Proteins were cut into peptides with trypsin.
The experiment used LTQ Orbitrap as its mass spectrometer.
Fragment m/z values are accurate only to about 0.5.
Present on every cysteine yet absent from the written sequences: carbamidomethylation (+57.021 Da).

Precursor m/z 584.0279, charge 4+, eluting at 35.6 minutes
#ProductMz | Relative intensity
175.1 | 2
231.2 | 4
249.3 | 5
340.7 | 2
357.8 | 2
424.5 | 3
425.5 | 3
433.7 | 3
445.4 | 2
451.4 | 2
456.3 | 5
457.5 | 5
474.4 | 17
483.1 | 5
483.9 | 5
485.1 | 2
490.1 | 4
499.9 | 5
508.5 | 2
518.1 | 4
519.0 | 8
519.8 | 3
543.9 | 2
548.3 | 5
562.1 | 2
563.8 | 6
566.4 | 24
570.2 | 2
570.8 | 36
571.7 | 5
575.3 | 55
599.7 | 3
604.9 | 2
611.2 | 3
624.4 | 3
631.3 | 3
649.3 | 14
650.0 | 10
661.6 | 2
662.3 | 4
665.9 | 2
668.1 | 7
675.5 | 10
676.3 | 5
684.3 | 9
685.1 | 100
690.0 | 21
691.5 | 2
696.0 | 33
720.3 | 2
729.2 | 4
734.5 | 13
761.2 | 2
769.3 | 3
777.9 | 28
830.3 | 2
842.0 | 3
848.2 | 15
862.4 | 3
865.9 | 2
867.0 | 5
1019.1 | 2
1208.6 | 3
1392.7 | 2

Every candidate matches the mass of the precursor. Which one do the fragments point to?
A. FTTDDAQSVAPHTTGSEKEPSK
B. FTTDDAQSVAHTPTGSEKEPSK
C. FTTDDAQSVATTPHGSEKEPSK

Candidate C: FTTDDAQSVATTPHGSEKEPSK.

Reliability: secure, 99%
Fragment matches: 685.1 y13++ | 696.0 y20+++ | 777.9 y15++ | 848.2 b8-H2O | 649.3 y12++ | 734.5 y14++ | 519.0 y15+++ or b10++ | 249.3 b2 | 548.3 y10++ | 499.9 y9++ | 490.1 y14+++ | 842.0 y16++